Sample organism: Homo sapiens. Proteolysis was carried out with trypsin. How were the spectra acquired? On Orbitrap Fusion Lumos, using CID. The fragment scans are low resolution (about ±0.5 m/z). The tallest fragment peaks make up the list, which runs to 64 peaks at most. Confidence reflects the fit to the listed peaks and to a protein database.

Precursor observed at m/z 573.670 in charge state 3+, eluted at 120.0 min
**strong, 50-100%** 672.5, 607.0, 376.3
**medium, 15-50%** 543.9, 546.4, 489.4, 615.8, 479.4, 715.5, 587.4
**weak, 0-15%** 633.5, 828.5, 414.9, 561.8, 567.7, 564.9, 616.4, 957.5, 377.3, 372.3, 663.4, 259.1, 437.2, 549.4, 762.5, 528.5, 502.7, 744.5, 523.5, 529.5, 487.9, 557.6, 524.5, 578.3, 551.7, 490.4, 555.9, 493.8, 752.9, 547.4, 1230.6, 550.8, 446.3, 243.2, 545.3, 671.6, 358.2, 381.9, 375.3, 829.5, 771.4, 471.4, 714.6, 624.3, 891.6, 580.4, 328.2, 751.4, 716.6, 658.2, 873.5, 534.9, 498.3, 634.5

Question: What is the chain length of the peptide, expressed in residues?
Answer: 12 residues.

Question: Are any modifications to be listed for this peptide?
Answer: Yes, this peptide carries a TMT 6/10/11-plex tag on the N-terminus and a TMT 6/10/11-plex tag on K12.

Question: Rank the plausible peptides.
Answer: [TMT6plex]-DASLVLEESGLK[TMT6plex] [0.99]

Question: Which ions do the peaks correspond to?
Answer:
  376.3 y1
  489.4 y2
  546.4 y3
  633.5 y4
  762.5 y5
  891.6 y6
  715.5 b5
  828.5 b6
  414.9 b6 2+
  957.5 b7
  479.4 b7 2+
  543.9 b8 2+
  587.4 b9 2+
  1230.6 b10
  615.8 b10 2+
  672.5 b11 2+
  528.5 y3-H2O
  744.5 y5-H2O
  437.2 y6-H2O 2+
  493.8 y7-H2O 2+
  578.3 b9-H2O 2+
  607.0 b10-H2O 2+
  663.4 b11-H2O 2+
  567.7 precursor-H2O 3+
  377.3 y1 M+1
  490.4 y2 M+1
  547.4 y3 M+1
  634.5 y4 M+1
  716.6 b5 M+1
  829.5 b6 M+1

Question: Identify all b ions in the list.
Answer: b5, b6, b7, b8, b9, b10 and b11.

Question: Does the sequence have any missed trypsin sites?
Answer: No.

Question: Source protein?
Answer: Protein Daple (CCDC88C, Q9P219), residues 484 to 495.